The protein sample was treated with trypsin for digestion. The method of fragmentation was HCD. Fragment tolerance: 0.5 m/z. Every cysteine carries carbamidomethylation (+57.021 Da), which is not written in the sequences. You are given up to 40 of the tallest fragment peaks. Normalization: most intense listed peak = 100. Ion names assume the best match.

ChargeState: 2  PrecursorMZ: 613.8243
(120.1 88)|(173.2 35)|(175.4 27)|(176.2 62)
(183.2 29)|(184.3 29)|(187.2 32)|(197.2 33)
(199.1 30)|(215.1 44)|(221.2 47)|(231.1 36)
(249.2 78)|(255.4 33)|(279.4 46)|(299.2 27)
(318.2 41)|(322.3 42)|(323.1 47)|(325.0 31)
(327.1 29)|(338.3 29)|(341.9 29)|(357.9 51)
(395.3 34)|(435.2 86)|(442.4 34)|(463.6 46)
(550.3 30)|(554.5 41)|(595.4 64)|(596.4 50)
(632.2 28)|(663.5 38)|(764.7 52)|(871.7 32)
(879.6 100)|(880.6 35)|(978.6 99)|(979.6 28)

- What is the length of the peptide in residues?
  Residue count: 10.

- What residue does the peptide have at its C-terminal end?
  Arginine (R).

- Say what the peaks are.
  175.4,y1+ +R
435.2,y3+ +FL
550.3,y4+ +D
663.5,y5+ +L
764.7,y6+ +T
879.6,y7+ +D
978.6,y8+ +V
249.2,b2+ +FT
231.1,b2-H2O+
221.2,a2+
880.6,y7+ iso1
979.6,y8+ iso1

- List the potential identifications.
  FTVDTLDFLR, 0.99

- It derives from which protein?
  DegV domain-containing protein DR_1986 (DR_1986, Q9RSY3), residues 157 to 166.

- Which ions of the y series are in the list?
  y1, y3, y4, y5, y6, y7 and y8.

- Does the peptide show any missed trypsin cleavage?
  It has none.